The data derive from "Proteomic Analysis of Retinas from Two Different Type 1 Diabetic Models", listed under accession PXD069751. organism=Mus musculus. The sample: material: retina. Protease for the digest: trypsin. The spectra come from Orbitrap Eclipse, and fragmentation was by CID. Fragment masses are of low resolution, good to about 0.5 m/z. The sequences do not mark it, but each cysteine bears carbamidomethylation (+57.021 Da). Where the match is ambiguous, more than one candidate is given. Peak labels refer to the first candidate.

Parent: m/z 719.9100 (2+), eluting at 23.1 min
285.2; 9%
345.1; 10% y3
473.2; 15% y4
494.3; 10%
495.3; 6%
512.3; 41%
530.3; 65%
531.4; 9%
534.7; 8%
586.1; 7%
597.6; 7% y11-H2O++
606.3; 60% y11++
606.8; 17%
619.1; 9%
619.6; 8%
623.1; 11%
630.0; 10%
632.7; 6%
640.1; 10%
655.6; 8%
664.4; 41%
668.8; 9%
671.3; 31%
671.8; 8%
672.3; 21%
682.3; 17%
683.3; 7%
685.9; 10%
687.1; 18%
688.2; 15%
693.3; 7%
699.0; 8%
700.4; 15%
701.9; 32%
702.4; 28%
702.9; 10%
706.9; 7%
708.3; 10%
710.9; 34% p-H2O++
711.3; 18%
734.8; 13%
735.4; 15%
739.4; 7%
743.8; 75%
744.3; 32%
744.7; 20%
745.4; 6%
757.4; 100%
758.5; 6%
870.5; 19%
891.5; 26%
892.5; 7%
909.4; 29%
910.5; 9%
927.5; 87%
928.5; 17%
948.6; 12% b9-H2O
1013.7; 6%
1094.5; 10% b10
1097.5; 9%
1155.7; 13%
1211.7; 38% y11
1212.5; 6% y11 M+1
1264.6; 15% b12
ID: QVRAADPDLKGLR, 0.65; else PEERPSVRSILR, 0.10
The fragments do not clearly separate these candidates.